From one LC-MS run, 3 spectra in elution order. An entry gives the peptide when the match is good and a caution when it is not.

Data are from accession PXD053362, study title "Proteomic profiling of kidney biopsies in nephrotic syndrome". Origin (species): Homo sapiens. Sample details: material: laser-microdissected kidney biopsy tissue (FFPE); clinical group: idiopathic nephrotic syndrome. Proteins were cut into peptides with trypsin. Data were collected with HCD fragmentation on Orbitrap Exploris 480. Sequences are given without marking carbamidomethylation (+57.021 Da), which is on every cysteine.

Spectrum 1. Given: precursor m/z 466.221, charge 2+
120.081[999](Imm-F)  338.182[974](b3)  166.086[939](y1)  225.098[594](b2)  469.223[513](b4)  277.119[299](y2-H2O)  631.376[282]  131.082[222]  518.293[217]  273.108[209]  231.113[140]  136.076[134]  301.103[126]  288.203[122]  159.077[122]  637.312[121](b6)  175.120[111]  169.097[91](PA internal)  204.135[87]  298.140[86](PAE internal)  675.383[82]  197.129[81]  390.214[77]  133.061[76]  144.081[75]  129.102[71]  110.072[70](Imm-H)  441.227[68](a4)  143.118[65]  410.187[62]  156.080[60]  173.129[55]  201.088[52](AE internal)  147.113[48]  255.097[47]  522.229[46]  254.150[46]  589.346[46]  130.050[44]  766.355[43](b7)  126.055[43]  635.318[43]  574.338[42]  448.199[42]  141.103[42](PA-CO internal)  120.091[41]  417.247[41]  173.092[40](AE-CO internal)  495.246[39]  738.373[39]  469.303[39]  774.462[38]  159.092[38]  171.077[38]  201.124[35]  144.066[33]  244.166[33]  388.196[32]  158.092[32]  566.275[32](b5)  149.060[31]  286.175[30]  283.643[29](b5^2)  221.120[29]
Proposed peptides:
#1 SHIMPAEF - 98%
PTMs: none
Backbone bonds with an ion: 6 of 7
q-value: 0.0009
Protein match: Ester hydrolase C11orf54 (C11orf54, Q9H0W9)

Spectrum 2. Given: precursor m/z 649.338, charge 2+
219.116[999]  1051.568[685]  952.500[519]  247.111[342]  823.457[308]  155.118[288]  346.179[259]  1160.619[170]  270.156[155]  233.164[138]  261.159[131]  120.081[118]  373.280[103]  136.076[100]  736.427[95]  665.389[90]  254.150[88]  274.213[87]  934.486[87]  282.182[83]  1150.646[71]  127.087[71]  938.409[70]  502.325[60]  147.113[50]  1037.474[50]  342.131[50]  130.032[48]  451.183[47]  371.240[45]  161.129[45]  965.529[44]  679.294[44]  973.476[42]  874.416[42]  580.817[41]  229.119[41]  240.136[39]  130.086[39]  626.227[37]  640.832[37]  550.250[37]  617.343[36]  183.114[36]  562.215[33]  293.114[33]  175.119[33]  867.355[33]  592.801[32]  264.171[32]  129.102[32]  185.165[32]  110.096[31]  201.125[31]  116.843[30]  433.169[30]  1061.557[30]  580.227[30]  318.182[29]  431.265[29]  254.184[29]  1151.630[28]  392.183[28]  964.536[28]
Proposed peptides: no confident match

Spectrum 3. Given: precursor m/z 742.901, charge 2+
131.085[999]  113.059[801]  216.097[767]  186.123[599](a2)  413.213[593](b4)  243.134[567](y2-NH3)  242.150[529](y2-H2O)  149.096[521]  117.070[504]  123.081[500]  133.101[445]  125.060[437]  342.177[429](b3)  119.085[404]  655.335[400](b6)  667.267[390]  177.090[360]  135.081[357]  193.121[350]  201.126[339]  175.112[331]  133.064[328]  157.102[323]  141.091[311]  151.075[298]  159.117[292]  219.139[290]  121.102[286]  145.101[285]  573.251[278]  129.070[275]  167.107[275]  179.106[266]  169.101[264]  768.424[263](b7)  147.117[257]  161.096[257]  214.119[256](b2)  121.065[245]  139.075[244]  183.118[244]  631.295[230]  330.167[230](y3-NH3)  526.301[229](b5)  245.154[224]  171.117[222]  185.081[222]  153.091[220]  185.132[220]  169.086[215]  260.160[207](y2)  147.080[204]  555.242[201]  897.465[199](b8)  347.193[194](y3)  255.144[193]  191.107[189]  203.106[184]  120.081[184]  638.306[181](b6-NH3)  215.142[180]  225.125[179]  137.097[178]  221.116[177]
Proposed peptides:
#1 NVQALEIELQSQL - 99%
PTMs: none
Backbone bonds with an ion: 9 of 12
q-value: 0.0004
Protein match: Keratin, type I cytoskeletal 10 (KRT10, P13645)